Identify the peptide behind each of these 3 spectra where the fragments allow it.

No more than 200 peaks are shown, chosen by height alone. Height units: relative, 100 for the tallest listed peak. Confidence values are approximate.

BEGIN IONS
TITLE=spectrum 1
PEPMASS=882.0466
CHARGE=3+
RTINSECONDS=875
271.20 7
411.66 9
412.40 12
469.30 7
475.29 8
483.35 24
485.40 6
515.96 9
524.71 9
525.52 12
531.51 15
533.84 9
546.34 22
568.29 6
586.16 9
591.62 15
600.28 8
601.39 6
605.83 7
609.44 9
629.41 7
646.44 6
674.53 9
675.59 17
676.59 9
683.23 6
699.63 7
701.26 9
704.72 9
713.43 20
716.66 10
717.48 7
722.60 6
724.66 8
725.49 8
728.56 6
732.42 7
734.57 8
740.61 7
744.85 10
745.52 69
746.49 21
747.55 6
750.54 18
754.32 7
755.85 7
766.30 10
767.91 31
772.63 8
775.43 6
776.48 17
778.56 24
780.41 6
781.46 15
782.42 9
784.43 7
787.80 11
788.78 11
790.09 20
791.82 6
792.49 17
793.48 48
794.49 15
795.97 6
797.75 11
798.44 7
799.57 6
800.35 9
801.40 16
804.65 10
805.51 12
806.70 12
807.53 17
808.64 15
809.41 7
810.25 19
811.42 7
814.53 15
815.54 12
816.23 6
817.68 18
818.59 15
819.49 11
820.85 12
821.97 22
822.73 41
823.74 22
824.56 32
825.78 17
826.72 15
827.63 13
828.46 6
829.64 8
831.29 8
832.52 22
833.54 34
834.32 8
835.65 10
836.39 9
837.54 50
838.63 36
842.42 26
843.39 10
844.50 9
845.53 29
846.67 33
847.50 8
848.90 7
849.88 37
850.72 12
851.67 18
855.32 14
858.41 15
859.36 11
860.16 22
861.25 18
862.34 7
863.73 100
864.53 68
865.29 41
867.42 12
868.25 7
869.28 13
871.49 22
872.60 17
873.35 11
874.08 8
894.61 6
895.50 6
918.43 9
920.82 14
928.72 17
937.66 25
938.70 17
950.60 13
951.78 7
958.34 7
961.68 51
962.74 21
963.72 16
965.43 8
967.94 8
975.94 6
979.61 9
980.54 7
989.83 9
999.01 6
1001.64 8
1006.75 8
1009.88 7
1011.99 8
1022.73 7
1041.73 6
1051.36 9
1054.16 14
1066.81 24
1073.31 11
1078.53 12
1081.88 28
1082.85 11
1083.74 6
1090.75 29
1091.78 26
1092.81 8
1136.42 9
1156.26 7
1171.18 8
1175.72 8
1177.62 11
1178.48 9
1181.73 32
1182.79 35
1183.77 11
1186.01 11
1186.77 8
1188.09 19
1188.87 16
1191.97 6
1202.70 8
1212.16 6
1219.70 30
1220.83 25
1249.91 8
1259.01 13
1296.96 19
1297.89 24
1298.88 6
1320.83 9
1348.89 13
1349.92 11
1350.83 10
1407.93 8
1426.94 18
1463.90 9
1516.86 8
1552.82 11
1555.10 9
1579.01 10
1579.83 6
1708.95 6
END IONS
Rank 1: NRPDYVSEEEEDDEDFETAVKK
Confidence in the match: 0.99
Assigned peaks:
675.59	y6
822.73	y7
937.66	y8
1066.81	y9
1181.73	y10
713.43	y12^2
950.60	y16^2
1081.88	y18^2
271.20	b2
483.35	b4
646.44	b5
745.52	b6
832.52	b7
961.68	b8
1219.70	b10
732.42	b12^2
790.09	b13^2
1249.91	b21^2
804.65	y7-18
629.41	b5-17
728.56	b6-17
814.53	b7-18
833.54	b21^3 or y14-18^2
676.59	y6 iso1
746.49	b6 iso1
823.74	y7 iso1
938.70	y8 iso1
962.74	b8 iso1
1220.83	b10 iso1

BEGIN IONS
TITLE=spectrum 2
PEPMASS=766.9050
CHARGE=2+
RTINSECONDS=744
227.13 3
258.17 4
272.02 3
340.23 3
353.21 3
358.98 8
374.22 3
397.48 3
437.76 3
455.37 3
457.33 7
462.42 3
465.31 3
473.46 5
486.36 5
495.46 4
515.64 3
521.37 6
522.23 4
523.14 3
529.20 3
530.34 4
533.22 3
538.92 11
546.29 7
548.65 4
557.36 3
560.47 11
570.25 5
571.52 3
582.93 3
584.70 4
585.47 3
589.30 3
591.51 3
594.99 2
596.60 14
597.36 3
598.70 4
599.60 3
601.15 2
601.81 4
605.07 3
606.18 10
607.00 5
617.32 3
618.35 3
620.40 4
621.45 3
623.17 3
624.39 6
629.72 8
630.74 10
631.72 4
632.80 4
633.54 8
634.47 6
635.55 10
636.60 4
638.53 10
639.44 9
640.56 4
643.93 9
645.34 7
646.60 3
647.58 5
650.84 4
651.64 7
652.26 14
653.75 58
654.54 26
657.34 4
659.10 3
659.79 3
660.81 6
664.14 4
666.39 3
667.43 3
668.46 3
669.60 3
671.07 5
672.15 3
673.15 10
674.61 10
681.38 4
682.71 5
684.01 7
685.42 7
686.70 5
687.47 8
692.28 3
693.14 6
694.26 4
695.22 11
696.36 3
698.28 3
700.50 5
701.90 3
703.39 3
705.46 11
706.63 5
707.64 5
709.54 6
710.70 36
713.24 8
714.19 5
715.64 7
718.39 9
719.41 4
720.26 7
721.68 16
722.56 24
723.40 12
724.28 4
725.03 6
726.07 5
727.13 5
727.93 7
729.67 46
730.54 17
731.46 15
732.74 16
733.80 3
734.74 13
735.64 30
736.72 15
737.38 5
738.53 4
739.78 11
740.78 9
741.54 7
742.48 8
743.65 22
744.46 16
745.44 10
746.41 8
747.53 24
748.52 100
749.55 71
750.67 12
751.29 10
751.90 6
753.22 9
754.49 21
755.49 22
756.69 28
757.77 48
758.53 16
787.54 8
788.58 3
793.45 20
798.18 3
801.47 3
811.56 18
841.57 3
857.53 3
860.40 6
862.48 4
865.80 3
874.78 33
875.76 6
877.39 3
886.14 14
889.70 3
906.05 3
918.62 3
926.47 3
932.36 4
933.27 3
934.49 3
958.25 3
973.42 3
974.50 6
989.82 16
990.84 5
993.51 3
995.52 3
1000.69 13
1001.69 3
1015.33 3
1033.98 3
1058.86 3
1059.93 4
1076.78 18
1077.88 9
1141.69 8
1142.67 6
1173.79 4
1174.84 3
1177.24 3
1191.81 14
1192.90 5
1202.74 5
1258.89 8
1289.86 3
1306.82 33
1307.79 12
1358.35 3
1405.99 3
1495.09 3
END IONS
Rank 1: IIDDSDSNLSVVKK
Confidence in the match: 0.50
Also possible: ILDDSDSNLSVVKK 0.50
Leucine and isoleucine cannot be told apart here.
Assigned peaks, taking the likeliest candidate:
473.46	y4
560.47	y5
874.78	y8
989.82	y9
1076.78	y10
538.92	y10^2
1191.81	y11
596.60	y11^2
1306.82	y12
653.75	y12^2
710.70	y13^2
457.33	b4
1258.89	b12
1173.79	y11-18
1141.69	b11-18
757.77	precursor-18^2
875.76	y8 iso1
990.84	y9 iso1
1077.88	y10 iso1
1192.90	y11 iso1
1307.79	y12 iso1

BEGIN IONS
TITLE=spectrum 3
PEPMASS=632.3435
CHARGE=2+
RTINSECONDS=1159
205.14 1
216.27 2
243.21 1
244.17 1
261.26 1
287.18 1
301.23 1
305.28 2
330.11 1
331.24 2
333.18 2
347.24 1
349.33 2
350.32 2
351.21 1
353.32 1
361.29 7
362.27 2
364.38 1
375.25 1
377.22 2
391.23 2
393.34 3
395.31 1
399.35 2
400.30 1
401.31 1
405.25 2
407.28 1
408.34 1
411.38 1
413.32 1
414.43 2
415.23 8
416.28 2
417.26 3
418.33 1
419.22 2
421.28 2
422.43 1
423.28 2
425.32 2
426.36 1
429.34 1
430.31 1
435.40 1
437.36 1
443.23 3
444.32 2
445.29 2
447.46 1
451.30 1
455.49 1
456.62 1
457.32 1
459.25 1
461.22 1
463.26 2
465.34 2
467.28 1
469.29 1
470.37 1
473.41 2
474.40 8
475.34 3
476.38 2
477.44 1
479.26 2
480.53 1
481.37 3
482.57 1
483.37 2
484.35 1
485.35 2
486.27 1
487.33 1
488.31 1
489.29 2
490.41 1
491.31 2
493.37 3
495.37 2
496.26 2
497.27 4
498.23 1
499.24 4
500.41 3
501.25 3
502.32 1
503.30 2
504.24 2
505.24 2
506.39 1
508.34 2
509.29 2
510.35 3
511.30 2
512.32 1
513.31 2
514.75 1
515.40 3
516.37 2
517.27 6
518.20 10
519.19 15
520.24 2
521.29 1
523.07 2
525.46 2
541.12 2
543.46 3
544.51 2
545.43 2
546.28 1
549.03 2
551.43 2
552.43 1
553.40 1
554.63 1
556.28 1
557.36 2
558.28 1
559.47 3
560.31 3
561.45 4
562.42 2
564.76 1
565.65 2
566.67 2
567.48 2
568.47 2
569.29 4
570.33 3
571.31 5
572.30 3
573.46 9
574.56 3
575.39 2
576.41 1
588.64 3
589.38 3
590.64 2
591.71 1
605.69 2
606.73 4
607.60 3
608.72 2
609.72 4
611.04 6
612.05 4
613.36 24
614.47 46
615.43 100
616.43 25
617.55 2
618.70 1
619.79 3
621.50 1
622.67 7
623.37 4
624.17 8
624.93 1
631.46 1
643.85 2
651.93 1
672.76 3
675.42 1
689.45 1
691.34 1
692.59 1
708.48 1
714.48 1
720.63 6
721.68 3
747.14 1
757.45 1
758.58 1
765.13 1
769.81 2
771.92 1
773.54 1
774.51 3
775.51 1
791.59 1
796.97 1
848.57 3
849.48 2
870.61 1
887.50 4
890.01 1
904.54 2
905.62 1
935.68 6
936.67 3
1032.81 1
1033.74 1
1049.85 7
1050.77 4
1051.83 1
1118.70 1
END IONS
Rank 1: unidentified

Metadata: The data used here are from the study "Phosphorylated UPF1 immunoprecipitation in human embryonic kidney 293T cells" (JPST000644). The sample originates from Homo sapiens. The study identifies proteins that co-immunoprecipitate with phosphorylated UPF1 (S1116), a key factor in nonsense-mediated mRNA decay, from HEK293T cells treated with okadaic acid. Immunoprecipitates were separated by SDS-PAGE and silver-stained bands were excised for analysis, alongside bands from what appears to be a negative control immunoprecipitation. Experimental condition: strain: HEK293T; material: cells; pre-treatment: okadaic acid 200 nM, 3 h; extract: immunoprecipitate, SDS-PAGE gel band, in-gel trypsin digest. The protein sample was treated with trypsin for digestion. The instrument used was LTQ Orbitrap Elite. Expect fragment mass errors of up to 0.5 m/z.